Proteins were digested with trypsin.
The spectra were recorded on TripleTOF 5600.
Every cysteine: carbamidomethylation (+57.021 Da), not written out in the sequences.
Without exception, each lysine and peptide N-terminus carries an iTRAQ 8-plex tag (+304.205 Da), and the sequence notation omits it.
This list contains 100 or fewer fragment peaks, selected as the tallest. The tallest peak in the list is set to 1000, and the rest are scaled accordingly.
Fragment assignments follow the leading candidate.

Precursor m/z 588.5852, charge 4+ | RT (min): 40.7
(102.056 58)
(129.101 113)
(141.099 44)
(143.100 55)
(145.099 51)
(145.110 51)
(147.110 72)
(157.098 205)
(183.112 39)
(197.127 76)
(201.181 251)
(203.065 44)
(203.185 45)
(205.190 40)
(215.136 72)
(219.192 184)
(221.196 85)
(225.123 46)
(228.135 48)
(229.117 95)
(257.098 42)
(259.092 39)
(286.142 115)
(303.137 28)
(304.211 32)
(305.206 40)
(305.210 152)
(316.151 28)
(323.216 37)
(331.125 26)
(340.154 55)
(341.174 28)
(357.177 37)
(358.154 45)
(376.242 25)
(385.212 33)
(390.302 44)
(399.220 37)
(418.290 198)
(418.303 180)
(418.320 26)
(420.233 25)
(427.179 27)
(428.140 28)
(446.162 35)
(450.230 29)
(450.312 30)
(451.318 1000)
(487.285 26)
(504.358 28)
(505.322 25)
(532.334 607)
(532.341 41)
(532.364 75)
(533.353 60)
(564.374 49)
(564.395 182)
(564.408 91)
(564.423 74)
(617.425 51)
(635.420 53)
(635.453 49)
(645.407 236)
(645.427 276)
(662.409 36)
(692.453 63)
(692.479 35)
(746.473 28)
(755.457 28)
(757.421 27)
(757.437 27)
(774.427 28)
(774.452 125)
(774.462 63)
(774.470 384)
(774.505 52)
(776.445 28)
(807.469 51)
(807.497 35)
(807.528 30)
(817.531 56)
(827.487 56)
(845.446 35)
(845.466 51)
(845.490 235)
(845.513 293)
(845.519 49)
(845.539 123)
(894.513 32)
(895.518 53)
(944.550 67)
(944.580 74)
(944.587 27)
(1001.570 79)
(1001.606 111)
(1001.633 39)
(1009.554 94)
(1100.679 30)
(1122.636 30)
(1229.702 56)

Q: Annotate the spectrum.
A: 102.056: immonium E, 228.135: int(AVG), 286.142: int(GVE), 316.151: int(LDS), 331.125: int(SN(deam)GA), 357.177: int(NLE), 385.212: int(VGVE), 390.302: a1, 418.290: b1, 451.318: y1, 532.341: b2, 564.408: y2, 617.425: a3, 635.453: y3, 645.427: b3, 692.453: y4, 746.473: a4, 757.437: b4-NH3, 774.470: b4, 807.497: y5, 827.487: b5-H2O, 845.446: y14-NH3++, 845.513: b5, 894.513: y6, 944.580: b6, 1001.606: b7, 1009.554: y7, 1100.679: b8, 1122.636: y8, 1229.702: b9

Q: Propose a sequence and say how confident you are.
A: LNLEAVGVELDSN(deam)GAIK
Match probability: 0.98
Other contenders: none found

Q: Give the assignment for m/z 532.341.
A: m/z 532.341 is labelled b2, which refers to the first 2 residues (LN), charge 1+.

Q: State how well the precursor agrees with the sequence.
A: Against the calculated m/z of 588.5874, the error is -3.7 ppm.

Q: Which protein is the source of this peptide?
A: Glutathione reductase (Ahy_A05g021745, A0A445CYF4), residues 303 to 319 (other genes whose proteins hold it: 1).